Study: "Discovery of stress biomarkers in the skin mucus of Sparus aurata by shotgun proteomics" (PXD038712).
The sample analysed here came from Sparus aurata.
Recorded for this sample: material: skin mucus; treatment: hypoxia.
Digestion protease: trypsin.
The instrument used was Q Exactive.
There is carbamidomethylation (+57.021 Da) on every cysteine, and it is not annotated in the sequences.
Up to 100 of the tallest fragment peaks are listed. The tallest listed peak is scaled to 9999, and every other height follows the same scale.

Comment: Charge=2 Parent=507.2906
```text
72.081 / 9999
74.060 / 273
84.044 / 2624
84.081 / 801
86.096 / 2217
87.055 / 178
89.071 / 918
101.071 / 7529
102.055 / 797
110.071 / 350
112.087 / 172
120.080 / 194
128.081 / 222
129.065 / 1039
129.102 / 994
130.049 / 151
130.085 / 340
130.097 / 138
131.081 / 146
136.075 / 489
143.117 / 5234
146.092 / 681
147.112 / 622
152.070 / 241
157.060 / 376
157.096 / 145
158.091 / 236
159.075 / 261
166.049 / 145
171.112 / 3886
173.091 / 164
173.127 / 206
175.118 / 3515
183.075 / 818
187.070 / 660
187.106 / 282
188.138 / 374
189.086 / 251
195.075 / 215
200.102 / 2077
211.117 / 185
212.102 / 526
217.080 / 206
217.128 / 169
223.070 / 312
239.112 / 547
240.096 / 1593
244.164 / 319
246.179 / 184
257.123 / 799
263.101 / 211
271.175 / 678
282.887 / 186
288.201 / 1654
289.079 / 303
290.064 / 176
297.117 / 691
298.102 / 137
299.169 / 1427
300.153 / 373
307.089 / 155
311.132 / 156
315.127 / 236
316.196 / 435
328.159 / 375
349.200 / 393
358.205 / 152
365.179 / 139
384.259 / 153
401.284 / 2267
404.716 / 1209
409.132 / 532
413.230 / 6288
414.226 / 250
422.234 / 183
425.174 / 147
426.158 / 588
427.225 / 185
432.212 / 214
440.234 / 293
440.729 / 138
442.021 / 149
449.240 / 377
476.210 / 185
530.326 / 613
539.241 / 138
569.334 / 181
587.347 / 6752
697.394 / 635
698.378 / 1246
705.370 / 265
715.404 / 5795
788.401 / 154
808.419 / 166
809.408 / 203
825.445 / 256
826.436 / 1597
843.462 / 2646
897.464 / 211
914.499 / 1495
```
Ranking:
1. VAQQGELLR: 0.99
Mods: none; Chemical formula: C43H76N14O14; Precursor error: +0.1 ppm; Explained intensity: 78%; Bond coverage: 8 of 8; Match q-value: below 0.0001; From protein: Bifunctional glutamate/proline--tRNA ligase (EPRS1, A0A671YUF6); Location: 836-844; Species: Sparus aurata; Neutral mass: 1012.567 Da; Stretches of unproven order: none
Explained peaks: 72.081 imm V; 101.071 imm Q; 587.347 y5; 413.230 y7-H2O++; 715.404 y6; 143.117 a2; 171.112 b2; 175.118 y1; 843.462 y7; 84.044 imm E-H2O; 401.284 y3; 86.096 imm L/I; 200.102 int(AQ); 288.201 y2; 826.436 y7-NH3; 914.499 y8; 299.169 b3; 698.378 y6-NH3; 257.123 int(QQ); 102.055 imm E; 297.117 int(QGE-H2O); 271.175 a3; 187.070 int(GE); 697.394 y6-H2O; 530.326 y4; 349.200 y6-H2O++; 449.240 y8-NH3++; 328.159 int(AQQ); 300.153 int(GEL); 159.075 int(GE-CO); 825.445 y7-H2O; 158.091 y1-NH3; 315.127 int(QGE); 897.464 y8-NH3; 427.225 b4; 422.234 y7++; 569.334 y5-H2O; 112.087 imm R-NH3; 384.259 y3-NH3; 358.205 y6++